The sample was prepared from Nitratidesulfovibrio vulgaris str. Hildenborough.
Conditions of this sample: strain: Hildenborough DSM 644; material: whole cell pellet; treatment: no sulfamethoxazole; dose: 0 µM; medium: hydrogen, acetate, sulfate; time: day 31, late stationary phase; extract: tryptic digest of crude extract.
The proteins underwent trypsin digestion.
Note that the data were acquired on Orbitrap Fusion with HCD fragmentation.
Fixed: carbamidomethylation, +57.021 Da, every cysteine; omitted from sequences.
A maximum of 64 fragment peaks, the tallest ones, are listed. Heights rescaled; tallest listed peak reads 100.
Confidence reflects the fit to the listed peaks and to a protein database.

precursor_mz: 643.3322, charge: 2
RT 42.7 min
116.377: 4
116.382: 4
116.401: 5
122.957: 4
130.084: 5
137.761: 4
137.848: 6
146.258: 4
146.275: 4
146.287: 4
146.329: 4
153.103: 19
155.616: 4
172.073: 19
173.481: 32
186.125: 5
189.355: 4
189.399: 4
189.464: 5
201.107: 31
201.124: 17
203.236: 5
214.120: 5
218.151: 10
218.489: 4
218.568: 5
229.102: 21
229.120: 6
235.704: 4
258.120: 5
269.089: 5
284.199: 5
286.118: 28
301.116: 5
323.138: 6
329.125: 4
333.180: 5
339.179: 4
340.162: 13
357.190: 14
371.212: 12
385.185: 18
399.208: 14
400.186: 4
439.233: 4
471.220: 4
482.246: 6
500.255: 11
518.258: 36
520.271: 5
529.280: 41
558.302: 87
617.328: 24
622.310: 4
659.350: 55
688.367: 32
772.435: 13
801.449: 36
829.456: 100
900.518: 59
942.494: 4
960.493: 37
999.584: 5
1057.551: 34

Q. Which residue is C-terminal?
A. Arginine, written R.

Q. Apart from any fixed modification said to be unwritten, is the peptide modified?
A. Modifications to report: none.

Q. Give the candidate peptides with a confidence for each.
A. EVPMGLTPASAGR - very high

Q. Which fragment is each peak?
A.
ion	m/z
int(PM-28)	201.107
a2	201.124
int(PM)	229.102
b2	229.120
int(PMGL)	399.208
int(PMGLT)	500.255
y11-18(2+)	520.271
y11(2+)	529.280
y6	558.302
y7	659.350
y8	772.435
y9	829.456
y10-18	942.494
y10	960.493
y11	1057.551
Likely interfering peptide: GNNVVLAVGQDAK, charge 2, m/z 642.85; its peaks: b2 172.073, y2 218.151, b3 286.118, y3 333.180, b4 385.185, y5 518.258, y6 617.328, y7 688.367, y8 801.449, y9 900.518, y10 999.584